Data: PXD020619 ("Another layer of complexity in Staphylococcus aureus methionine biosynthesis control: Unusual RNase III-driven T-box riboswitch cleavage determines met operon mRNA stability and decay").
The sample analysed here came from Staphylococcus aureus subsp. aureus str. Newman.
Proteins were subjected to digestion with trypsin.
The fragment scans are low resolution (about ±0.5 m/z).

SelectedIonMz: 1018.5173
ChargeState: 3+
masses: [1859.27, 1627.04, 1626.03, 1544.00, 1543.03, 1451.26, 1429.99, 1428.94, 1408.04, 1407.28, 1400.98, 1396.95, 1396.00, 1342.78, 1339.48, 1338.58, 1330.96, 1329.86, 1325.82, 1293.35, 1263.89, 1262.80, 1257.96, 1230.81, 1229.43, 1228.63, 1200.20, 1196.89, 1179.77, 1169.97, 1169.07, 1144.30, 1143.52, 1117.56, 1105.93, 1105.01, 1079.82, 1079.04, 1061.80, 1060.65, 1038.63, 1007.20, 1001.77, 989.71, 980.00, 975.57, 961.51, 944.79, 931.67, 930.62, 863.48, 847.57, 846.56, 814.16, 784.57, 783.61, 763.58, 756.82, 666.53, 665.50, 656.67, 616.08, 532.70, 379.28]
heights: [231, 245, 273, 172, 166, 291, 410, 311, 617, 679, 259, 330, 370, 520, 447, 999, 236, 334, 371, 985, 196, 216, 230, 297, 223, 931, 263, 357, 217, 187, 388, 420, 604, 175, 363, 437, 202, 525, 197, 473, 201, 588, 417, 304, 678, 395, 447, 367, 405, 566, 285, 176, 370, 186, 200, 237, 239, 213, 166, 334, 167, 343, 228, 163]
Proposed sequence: R[Label:13C(6)15N(4)]PDYIGAFWNVVNWEK[Label:13C(6)15N(2)]VDELYNATK[Label:13C(6)15N(2)]
Assignment confidence: 99%
Modified residues: a heavy SILAC label on R1, a heavy SILAC label on K16 and a heavy SILAC label on K25
Chemical formula: C123[13C]18H203N27[15N]8O40
Explained intensity: 40%
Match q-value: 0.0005
Protein match: Superoxide dismutase [Mn/Fe] 1 (sodA, P0A0J1)
Position in protein: 175-199
Observed mass: 3052.530 Da
Matched peaks:
b(3): 379.28
b(10) 2+: 616.08
b(11) 2+ or b(16) 3+: 665.50
y(12) 2+: 756.82
b(7): 783.61
y(7): 846.56
y(7) isotope: 847.57
b(8): 930.62
b(8) isotope: 931.67
y(8): 961.51
y(9): 1060.65
y(9) isotope: 1061.80
b(18) 2+: 1105.01
b(19) 2+: 1169.07
y(10)-NH3: 1179.77
y(10): 1196.89
y(20) 2+: 1200.20
b(10): 1230.81
y(11): 1325.82
b(11): 1329.86
b(11) isotope: 1330.96
y(22) 2+: 1338.58
y(23) 2+: 1396.00
b(12): 1428.94
y(13): 1626.03
y(13) isotope: 1627.04